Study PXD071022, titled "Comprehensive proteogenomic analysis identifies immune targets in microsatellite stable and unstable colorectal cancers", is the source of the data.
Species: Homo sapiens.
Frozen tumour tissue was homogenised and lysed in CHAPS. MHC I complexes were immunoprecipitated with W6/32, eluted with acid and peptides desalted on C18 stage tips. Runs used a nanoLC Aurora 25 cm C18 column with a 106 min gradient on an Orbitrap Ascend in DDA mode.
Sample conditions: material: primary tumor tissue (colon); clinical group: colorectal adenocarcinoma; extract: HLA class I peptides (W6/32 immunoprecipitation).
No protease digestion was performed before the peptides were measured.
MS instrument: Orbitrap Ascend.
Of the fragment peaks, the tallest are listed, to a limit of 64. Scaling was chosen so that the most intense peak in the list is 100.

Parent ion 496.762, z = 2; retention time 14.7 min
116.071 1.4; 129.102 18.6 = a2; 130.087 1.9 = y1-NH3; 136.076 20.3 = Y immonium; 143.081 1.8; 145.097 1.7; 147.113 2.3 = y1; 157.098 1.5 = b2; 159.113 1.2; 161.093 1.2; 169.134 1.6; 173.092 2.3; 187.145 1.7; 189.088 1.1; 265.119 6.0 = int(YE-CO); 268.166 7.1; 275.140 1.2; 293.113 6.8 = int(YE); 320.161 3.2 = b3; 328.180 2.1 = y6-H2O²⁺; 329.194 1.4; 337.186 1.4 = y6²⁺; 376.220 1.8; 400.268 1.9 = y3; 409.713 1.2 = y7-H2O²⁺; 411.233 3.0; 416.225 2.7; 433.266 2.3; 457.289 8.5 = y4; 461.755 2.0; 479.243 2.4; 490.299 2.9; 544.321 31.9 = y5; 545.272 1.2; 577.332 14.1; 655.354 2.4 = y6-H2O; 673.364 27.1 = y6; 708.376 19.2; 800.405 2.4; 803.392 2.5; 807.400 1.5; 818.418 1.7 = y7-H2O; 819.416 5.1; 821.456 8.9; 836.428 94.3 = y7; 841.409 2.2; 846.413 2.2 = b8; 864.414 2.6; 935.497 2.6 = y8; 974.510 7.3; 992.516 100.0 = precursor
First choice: GVYESGPRK (firm)
PTMs: none
Calculated monoisotopic mass: 991.5087 Da
Bonds covered: 7 of 8
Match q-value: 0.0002
Species: Homo sapiens
Looks chimeric with: ATIMSGSKAK, 2+, precursor 497.27. Ions: b2 = 173.092 | y5 = 490.299 | y6 = 577.332 | y7 = 708.376 | y8 = 821.456